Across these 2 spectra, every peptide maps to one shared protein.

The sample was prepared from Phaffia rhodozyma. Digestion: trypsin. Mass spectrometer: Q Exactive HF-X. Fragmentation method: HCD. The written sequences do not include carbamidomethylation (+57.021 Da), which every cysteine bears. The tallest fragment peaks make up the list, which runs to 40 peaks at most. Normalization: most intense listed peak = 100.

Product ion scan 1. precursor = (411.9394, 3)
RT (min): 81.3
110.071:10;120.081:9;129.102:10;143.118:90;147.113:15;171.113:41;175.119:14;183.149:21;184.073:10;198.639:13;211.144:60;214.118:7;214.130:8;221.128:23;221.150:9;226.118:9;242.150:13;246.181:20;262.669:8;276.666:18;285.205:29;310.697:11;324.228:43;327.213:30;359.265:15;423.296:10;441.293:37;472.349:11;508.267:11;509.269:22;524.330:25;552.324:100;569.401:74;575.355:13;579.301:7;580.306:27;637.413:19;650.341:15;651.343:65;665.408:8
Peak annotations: 147.113 y1 +K; 246.181 y2 +V; 359.265 y3 +I; 472.349 y4 +L; 569.401 y5 +P; 285.205 y5^2; 214.130 b2 +GR; 327.213 b3 +L; 552.324 b5 +PQ; 276.666 b5^2; 665.408 b6 +I; 129.102 y1-18; 524.330 a5; 637.413 a6; 324.228 internal IPL; 423.296 internal PLIV
Best candidate: GRLPQIPLIVK - near certain

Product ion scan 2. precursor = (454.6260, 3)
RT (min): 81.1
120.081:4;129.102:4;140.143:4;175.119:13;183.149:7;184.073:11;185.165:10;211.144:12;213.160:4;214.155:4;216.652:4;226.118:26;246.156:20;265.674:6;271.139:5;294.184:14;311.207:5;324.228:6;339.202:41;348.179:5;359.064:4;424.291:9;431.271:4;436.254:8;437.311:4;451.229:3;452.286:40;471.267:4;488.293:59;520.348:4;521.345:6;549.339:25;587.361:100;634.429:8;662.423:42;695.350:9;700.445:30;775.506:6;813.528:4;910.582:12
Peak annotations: 175.119 y1 +R; 246.156 y2 +A; 488.293 y3 +K(+114.04); 587.361 y4 +V; 294.184 y4^2; 700.445 y5 +I; 813.528 y6 +L; 910.582 y7 +P; 211.144 b2 +LP; 339.202 b3 +Q; 452.286 b4 +I; 549.339 b5 +P; 662.423 b6 +L; 775.506 b7 +I; 471.267 y3-17; 183.149 a2; 311.207 a3; 424.291 a4; 521.345 a5; 634.429 a6; 185.165 internal IV-28; 213.160 internal IV; 226.118 internal PQ; 324.228 internal IPL; 436.254 internal PQIP; 437.311 internal IPLI
Best candidate: LPQIPLIVK(+114.04)AR - very likely

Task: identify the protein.
60s ribosomal protein l28 (A0A0F7SY71).

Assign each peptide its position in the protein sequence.
GRLPQIPLIVK (115-125), LPQIPLIVKAR (117-127).

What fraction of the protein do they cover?
Covered: 13 of 148 residues = 9%.